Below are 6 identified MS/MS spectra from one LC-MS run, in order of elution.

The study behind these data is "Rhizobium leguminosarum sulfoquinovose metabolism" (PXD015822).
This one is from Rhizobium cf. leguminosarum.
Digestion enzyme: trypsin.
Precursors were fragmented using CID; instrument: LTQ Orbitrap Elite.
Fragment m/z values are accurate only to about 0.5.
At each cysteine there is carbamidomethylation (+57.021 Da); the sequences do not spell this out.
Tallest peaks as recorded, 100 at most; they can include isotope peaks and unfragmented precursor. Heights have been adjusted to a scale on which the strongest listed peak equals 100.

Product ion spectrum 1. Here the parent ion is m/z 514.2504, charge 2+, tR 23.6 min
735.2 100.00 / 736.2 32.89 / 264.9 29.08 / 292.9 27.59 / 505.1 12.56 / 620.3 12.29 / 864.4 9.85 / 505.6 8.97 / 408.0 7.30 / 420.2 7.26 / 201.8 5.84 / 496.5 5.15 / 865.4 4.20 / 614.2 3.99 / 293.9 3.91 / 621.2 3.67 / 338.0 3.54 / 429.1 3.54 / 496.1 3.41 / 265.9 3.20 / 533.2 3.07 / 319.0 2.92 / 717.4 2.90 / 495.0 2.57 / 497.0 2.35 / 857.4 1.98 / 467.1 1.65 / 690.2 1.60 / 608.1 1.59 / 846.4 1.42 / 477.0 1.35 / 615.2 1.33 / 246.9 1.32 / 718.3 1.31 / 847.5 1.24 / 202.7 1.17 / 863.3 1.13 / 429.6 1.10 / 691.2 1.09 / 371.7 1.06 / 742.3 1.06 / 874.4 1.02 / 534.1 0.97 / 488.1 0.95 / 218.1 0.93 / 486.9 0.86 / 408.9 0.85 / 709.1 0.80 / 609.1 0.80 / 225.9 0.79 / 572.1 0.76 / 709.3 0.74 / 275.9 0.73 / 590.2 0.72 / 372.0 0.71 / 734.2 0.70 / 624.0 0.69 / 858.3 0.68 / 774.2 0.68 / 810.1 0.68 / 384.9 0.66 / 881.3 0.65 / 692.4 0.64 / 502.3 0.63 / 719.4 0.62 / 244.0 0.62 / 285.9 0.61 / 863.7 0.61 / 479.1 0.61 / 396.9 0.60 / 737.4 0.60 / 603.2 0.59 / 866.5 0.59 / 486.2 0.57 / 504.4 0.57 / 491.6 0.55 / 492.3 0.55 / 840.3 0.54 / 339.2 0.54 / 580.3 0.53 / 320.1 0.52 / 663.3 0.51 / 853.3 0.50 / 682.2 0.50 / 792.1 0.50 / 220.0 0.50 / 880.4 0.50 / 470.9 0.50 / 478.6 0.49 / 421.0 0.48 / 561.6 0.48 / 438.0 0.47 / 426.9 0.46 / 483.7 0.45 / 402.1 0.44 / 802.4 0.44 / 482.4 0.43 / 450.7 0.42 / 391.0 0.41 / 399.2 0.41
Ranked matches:
- YEDSLTTAK (99%)
Mods: none
Fragment annotation:
y3	319.0
y4	420.2
y5	533.2
y6	620.3
y7	735.2
y8	864.4
b2	292.9
b3	408.0
b4	495.0
y7-H2O	717.4
a2	264.9
prec-H2O++	505.1
b3 isotope	408.9
y4 isotope	421.0
y5 isotope	534.1
y6 isotope	621.2
y7-H2O isotope	718.3
y7 isotope	736.2
y8 isotope	865.4

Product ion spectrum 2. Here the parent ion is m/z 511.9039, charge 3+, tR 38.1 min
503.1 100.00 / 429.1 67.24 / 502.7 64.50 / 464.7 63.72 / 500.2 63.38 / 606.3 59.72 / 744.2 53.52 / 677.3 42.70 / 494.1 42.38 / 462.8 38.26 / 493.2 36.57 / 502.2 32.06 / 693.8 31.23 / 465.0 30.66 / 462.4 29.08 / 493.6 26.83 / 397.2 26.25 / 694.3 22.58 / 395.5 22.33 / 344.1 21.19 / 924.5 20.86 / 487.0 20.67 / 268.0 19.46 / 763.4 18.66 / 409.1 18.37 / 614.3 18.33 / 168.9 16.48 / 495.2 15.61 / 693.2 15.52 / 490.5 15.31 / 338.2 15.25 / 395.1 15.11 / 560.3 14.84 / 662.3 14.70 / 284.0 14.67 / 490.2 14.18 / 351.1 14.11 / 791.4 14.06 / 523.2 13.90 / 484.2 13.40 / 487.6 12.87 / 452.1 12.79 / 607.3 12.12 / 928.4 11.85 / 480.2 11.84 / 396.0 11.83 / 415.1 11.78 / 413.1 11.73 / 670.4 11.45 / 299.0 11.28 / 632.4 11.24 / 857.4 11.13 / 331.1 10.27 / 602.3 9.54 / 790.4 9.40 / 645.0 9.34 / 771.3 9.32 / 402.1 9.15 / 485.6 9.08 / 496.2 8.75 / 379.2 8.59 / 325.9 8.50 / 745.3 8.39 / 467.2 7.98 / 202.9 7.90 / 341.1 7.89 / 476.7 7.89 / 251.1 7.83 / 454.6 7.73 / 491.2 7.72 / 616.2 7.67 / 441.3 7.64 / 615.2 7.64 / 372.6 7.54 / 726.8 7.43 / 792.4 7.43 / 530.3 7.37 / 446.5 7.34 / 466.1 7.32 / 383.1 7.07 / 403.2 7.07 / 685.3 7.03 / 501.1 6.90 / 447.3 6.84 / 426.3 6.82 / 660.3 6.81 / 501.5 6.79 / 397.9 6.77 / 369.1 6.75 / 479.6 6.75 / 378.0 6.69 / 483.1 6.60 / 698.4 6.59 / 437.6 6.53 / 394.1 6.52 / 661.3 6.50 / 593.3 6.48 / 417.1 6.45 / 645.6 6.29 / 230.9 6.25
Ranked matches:
- HADAGYEIAIDCAK (99%)
Mods: only the fixed ones
Fragment annotation:
y4	493.2
y5	606.3
y6	677.3
y7	790.4
b4	395.1
b5	452.1
b7	744.2
b7++	372.6
b8	857.4
b8++	429.1
b9	928.4
b9++	464.7
b13++	694.3
y6-NH3	660.3
y5 isotope	607.3
b7 isotope	745.3

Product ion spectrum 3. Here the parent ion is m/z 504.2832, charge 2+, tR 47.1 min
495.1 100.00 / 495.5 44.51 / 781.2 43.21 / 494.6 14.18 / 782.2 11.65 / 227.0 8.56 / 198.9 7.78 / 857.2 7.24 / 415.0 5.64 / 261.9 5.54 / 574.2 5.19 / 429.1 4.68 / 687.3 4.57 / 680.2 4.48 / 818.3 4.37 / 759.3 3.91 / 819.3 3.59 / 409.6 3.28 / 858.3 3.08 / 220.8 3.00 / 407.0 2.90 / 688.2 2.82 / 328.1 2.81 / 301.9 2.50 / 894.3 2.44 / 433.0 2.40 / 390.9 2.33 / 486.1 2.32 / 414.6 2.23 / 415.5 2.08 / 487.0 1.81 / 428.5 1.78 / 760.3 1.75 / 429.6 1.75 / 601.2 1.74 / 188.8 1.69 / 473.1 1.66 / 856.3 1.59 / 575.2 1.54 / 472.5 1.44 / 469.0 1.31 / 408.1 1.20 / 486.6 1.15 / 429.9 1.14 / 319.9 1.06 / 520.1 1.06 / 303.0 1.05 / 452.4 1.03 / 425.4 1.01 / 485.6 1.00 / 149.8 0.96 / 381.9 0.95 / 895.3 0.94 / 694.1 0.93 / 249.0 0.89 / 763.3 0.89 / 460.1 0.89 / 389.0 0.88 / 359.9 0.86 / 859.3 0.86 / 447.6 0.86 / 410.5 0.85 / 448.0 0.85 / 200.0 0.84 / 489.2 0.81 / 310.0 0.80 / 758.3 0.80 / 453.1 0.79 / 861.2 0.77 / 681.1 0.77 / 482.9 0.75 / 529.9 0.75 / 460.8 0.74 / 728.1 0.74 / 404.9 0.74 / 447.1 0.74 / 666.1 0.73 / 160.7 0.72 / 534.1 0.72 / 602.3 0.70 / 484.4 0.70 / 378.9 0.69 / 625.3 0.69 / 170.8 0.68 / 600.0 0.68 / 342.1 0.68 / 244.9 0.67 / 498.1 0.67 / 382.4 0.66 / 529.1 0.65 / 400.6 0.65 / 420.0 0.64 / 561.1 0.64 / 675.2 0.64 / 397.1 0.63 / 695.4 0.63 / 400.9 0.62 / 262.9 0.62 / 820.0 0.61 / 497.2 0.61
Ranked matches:
- ILTCIPYK (90%)
Mods: only the fixed ones
Fragment annotation:
y3	407.0
y6	781.2
y7	894.3
b2	227.0
b3	328.1
prec-H2O++	495.1
y6 isotope	782.2
y7 isotope	895.3

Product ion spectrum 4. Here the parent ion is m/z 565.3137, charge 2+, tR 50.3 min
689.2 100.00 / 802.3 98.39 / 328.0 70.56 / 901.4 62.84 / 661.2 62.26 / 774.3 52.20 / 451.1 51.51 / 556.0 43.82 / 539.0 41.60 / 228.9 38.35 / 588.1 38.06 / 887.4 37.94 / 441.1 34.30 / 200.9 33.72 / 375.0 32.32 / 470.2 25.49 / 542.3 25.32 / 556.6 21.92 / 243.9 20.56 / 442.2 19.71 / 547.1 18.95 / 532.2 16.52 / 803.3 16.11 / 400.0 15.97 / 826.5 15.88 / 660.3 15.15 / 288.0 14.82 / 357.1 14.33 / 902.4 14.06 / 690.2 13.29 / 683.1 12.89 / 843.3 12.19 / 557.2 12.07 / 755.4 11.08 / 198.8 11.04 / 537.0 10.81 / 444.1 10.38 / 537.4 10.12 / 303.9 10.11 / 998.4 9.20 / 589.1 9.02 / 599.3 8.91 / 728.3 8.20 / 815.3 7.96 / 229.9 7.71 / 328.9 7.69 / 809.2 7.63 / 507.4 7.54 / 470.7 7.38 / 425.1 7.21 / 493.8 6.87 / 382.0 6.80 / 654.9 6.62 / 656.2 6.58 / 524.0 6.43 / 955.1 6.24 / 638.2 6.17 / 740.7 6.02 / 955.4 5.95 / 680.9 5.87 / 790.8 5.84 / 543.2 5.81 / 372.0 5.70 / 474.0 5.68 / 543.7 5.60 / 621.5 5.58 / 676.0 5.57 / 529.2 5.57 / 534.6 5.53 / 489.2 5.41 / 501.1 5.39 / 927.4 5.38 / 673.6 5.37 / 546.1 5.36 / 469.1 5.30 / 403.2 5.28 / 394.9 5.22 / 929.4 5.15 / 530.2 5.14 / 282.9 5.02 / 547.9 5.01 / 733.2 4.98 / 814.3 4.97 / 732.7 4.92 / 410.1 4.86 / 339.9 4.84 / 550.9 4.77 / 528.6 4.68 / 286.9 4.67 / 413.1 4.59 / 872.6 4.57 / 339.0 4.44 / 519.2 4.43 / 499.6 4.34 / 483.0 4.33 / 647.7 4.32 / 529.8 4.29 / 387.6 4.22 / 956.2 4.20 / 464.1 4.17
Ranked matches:
- DIVITNVAER (99%)
Mods: none
Fragment annotation:
y2	303.9
y3	375.0
y5	588.1
y6	689.2
y7	802.3
y8	901.4
y8++	451.1
b2	228.9
b3	328.0
b4	441.1
b5	542.3
b6	656.2
b7	755.4
b8	826.5
b9	955.4
y3-H2O	357.1
b6-H2O	638.2
b8-NH3	809.2
a2	200.9
a4	413.1
a9	927.4
prec-H2O++	556.0
b5 isotope	543.2
y5 isotope	589.1
y6 isotope	690.2
y7 isotope	803.3
y8 isotope	902.4

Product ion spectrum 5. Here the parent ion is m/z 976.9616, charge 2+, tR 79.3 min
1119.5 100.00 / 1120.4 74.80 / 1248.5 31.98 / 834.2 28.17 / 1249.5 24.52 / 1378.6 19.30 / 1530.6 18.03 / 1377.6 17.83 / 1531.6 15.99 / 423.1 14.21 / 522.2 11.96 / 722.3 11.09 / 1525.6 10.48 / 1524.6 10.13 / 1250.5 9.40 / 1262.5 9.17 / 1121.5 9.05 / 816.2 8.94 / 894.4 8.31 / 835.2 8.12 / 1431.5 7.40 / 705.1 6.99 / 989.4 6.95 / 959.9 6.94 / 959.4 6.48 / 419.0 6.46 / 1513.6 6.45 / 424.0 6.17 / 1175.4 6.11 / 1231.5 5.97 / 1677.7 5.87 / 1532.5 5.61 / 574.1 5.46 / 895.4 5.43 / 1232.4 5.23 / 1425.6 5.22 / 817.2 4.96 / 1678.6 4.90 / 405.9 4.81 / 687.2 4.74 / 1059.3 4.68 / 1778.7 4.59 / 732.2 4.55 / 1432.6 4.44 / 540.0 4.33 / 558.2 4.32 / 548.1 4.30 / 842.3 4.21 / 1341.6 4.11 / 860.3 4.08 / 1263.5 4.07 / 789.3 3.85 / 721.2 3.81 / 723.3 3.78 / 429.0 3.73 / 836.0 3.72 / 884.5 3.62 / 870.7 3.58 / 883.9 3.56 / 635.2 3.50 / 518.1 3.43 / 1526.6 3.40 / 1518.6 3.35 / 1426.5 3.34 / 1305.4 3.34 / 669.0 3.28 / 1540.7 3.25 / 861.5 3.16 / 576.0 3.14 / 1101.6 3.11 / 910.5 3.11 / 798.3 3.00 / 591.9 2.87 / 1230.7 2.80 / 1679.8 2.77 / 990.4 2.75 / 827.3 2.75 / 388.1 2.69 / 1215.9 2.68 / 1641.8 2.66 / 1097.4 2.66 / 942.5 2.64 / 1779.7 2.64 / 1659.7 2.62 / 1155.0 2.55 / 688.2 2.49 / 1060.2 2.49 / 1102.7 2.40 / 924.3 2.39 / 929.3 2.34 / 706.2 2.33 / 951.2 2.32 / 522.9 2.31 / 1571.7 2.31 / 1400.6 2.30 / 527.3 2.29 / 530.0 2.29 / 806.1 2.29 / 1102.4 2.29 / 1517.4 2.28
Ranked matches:
- GEIEFEEPQGDSLVFTR (99%)
Mods: none
Fragment annotation:
y3	423.1
y4	522.2
y5	635.2
y6	722.3
y8	894.4
y10	1119.5
y11	1248.5
y12	1377.6
y13	1524.6
y14++	827.3
b4	429.0
b6	705.1
b7	834.2
b9	1059.3
b13	1431.5
b14	1530.6
b15	1677.7
b16	1778.7
b5-H2O	558.2
b6-H2O	687.2
b7-H2O	816.2
b14-NH3	1513.6
b15-H2O	1659.7
a5	548.1
b6 isotope	706.2
y6 isotope	723.3
b7-H2O isotope	817.2
b7 isotope	835.2
y8 isotope	895.4
b9 isotope	1060.2
y10 isotope	1120.4
y11 isotope	1249.5
y12 isotope	1378.6
b13 isotope	1432.6
y13 isotope	1525.6
b14 isotope	1531.6
b15 isotope	1678.6
b16 isotope	1779.7

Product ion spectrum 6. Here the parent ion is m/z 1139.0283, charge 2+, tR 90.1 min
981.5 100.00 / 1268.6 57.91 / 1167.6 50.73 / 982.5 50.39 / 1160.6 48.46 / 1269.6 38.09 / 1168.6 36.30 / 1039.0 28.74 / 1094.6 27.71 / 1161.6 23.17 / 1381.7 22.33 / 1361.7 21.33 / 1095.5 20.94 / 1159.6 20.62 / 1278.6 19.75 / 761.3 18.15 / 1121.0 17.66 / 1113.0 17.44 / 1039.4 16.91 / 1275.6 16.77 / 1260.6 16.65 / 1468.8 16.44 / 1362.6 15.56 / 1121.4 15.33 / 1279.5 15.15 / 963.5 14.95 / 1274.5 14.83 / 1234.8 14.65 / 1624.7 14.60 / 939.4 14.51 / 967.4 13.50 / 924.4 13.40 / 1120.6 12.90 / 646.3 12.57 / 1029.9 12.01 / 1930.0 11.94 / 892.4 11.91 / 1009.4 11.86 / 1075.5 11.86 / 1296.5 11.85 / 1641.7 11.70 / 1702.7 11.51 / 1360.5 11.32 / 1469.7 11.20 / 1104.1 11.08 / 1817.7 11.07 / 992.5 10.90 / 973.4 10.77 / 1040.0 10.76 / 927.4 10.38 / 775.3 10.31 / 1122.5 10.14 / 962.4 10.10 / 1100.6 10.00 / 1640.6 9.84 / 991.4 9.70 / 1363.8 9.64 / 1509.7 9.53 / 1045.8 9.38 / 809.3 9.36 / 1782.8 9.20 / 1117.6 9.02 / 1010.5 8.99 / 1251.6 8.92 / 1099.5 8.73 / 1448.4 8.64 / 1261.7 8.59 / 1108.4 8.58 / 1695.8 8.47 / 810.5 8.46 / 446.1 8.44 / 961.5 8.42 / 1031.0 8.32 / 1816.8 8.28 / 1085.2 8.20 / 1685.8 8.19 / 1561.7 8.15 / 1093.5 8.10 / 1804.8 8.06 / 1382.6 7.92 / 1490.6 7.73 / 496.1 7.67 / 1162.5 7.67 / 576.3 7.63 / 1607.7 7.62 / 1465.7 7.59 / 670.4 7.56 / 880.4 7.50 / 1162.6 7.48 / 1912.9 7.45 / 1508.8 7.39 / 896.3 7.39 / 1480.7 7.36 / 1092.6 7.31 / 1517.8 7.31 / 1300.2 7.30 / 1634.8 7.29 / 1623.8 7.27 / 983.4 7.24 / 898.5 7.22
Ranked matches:
- TVLCYGDSLTWGYDAETIGR (99%)
Mods: only the fixed ones
Fragment annotation:
y6	646.3
y7	761.3
y8	924.4
y9	981.5
y10	1167.6
y11	1268.6
y12	1381.7
y13	1468.8
y15	1640.6
y18++	1039.0
b7	809.3
b8	896.3
b9	1009.4
b11	1296.5
b15	1702.7
y9-H2O	963.5
y11-NH3	1251.6
y15-NH3	1623.8
b9-H2O	991.4
b10-H2O	1092.6
b11-H2O	1278.6
y9 isotope	982.5
b9 isotope	1010.5
y10 isotope	1168.6
y11 isotope	1269.6
b11-H2O isotope	1279.5
y12 isotope	1382.6
y13 isotope	1469.7
y15 isotope	1641.7